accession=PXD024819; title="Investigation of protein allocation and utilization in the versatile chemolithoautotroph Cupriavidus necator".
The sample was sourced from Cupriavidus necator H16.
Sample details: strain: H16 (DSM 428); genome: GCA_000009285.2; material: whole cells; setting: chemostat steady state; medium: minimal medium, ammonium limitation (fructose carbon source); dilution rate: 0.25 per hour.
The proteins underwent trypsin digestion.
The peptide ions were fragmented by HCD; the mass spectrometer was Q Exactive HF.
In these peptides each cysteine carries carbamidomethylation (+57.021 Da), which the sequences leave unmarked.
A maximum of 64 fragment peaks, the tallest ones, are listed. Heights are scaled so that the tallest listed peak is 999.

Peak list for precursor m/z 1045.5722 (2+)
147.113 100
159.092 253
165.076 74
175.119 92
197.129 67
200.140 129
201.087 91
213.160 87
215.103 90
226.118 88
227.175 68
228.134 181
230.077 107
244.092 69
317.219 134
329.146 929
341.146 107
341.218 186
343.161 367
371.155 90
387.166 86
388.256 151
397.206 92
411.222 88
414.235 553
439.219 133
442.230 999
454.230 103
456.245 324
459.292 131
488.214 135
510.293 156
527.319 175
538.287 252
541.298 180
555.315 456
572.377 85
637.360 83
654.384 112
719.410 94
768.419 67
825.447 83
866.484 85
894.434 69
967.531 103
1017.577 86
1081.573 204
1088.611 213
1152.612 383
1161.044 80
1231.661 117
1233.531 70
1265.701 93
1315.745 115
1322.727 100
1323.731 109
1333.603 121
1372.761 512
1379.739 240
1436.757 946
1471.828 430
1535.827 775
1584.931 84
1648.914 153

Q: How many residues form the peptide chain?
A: It has 21 residues.

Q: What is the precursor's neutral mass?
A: 2089.130 Da, where the mass equals 2 times (m/z − 1.00728).

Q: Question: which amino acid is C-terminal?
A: The residue is lysine (K).

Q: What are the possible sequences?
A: VDNLIVGGGIANTFM(+15.99)LAAGLK
Estimated probability: 99%

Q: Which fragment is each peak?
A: 147.113 y(1), 317.219 y(3), 388.256 y(4), 459.292 y(5), 572.377 y(6), 719.410 y(7), 866.484 y(8), 967.531 y(9), 1081.573 y(10), 1152.612 y(11), 1265.701 y(12), 1322.727 y(13), 1379.739 y(14), 1436.757 y(15), 1535.827 y(16), 1648.914 y(17), 215.103 b(2), 329.146 b(3), 442.230 b(4), 555.315 b(5), 654.384 b(6), 768.419 b(8), 825.447 b(9), 1017.577 y(10)-64, 1088.611 y(11)-64, 1315.745 y(14)-64, 1372.761 y(15)-64, 1471.828 y(16)-64, 538.287 b(5)-17, 637.360 b(6)-17, 414.235 a(4), 527.319 a(5), 200.140 NL-28 internal, 213.160 IV internal, 227.175 LI internal, 228.134 NL internal, 230.077 DN internal, 341.218 NLI internal, 343.161 DNL internal, 456.245 DNLI internal, 1323.731 y(13) M+1